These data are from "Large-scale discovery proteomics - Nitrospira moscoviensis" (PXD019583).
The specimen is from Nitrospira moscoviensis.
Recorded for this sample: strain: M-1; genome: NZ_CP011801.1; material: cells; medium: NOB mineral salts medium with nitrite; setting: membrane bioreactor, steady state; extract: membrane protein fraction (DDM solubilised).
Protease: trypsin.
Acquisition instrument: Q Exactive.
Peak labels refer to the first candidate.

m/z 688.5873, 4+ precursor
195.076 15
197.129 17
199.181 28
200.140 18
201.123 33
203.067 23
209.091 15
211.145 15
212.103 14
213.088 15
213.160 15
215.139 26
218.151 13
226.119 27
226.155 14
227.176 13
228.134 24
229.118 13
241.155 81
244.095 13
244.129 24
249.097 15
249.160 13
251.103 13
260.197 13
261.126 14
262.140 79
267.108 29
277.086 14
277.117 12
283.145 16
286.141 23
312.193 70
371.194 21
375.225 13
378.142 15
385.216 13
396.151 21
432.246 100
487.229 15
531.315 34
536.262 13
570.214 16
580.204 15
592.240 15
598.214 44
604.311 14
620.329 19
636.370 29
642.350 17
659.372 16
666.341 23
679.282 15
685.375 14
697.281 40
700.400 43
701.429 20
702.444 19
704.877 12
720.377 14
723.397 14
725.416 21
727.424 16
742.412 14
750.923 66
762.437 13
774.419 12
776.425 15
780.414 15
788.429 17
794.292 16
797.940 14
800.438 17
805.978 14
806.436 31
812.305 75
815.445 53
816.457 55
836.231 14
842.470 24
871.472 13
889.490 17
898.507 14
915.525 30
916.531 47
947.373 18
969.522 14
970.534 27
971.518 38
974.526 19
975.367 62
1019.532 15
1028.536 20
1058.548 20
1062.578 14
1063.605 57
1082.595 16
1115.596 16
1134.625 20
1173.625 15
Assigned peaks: y2+ (262.140), y3+ (375.225), y4+ (432.246), y5+ (531.315), y6+ (659.372), y11++ (636.370), y12++ (700.400), y13++ (750.923), y14++ (815.445), b2+ (203.067), b5+ (598.214), b6+ (697.281), b7+ (812.305), b8+ (975.367), y2-H2O+ (244.129), y6-NH3+ (642.350), y13-NH3++ (742.412), y14-H2O++ (806.436), b5-H2O+ (580.204), b7-H2O+ (794.292), a5+ (570.214), a8+ (947.373), GLD internal (286.141), IEQ internal (371.194), EEH-H2O internal (378.142), EEH internal (396.151)
Candidates:
- DSEEHVDYFETQLRTIEQVGLDK | 99%
PTMs: none; Calculated monoisotopic mass: 2750.3035 Da; Cleavages seen: 14 of 22; Source protein: Bacterioferritin (bfrA, A0A0K2G9N6); Residues: 126-148; Organism: Nitrospira moscoviensis; Residues the ladder does not order: D1-S2, E3-H5, L13-E17, D22-K23